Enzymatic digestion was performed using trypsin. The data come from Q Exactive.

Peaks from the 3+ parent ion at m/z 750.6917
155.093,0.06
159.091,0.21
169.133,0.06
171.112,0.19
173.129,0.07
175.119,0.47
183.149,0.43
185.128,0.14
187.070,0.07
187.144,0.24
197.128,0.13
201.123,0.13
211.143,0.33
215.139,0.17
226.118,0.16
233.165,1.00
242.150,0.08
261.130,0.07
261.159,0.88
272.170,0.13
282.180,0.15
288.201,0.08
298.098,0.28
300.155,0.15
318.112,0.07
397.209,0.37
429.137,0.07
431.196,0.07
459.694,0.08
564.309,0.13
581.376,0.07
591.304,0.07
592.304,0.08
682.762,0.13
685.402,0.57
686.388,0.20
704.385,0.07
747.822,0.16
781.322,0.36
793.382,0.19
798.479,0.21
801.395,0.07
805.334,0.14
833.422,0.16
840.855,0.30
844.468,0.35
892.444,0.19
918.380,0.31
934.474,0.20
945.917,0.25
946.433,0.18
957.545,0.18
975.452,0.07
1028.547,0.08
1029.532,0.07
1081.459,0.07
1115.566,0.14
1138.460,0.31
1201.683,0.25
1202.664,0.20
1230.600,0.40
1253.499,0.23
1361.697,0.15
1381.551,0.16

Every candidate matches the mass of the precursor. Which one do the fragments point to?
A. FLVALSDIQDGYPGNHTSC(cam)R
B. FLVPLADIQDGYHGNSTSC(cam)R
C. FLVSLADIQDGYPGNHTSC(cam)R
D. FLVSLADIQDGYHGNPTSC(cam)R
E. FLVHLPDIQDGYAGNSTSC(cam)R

Chosen: B (FLVPLADIQDGYHGNSTSC(cam)R). b and y ions with a match: 3 for A, 13 for B, 3 for C, 3 for D and 4 for E.

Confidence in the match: firm
Peaks accounted for:
175.12	y1
233.17	a2
261.16	b2
282.18	internal PLA
300.16	internal LAD
397.21	internal PLAD
459.69	y8++
682.76	y12-NH3++
747.82	y13++
781.32	y7
805.33	y14++
840.86	y15++
918.38	y8
945.92	y17++
1081.46	y9
1138.46	y10
1253.50	y11
1381.55	y12